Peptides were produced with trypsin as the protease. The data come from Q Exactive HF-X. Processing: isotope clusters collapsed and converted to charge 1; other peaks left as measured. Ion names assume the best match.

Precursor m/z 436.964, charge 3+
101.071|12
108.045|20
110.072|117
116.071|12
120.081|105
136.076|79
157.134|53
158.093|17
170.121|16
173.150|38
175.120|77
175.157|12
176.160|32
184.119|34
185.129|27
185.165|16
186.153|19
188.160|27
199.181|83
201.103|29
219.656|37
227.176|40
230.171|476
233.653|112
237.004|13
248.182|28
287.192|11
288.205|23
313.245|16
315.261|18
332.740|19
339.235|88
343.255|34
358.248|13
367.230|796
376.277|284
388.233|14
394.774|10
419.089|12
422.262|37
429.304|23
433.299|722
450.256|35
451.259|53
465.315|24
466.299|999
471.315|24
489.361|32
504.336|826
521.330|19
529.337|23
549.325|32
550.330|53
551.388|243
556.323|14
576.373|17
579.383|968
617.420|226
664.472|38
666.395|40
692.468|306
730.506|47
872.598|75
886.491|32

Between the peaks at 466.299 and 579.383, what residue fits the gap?
The interval measures 113.084 and matches leucine or isoleucine (L/I), residue mass 113.084.

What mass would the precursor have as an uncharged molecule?
Take the m/z, subtract 1.00728, multiply what remains by 3, and you get 1307.870 Da.

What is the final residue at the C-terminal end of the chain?
K = lysine.

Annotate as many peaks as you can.
376.277 y1 +K[TMT6plex]
433.299 y2 +G
504.336 y3 +A
617.420 y4 +L
730.506 y5 +L
367.230 b1 +[TMT6plex]-H
184.119 b1 2+
466.299 b2 +V
233.653 b2 2+
579.383 b3 +L
692.468 b4 +L
339.235 a1
551.388 a3
664.472 a4
157.134 int(LA-CO)
185.129 int(LA)
199.181 int(LL-CO)
227.176 int(LL)
110.072 imm H
230.171 cleaved tag

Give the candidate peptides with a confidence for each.
[TMT6plex]-HVLLLAGK[TMT6plex]
Certainty: very strong, 99%

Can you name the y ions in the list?
y1, y2, y3, y4 and y5.